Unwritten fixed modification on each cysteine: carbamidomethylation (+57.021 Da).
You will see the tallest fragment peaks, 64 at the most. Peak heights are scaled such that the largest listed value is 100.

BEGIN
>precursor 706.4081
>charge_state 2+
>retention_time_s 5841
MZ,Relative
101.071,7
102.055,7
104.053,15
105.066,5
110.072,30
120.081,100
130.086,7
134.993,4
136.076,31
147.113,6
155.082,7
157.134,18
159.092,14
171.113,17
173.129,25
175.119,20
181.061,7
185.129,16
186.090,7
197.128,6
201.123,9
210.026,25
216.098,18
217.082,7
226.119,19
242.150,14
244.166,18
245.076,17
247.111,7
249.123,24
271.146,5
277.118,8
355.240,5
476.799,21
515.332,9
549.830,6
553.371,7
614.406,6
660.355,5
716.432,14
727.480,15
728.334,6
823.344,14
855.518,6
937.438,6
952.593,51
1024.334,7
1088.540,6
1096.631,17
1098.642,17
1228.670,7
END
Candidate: ALMGSPQLVAAVVR
Assignment confidence: very high
Other candidates: none found
Mass error: -0.0 ppm; Bond coverage: 7 of 13; Species: Homo sapiens; Measured neutral mass: 1410.802 Da
Labelled peaks: 952.59 y9, 476.80 y9²⁺, 175.12 y1, 157.13 a2, 1096.63 y11, 185.13 b2, 104.05 Imm-M, 727.48 y7, 242.15 int VAA, 515.33 y5, 101.07 Imm-Q, 614.41 y6

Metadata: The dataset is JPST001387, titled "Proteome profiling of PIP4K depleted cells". The sample was prepared from Homo sapiens. Experimental condition: strain: U2OS; material: cells. Enzymatic digestion was performed using trypsin. Spectra were acquired on Q Exactive.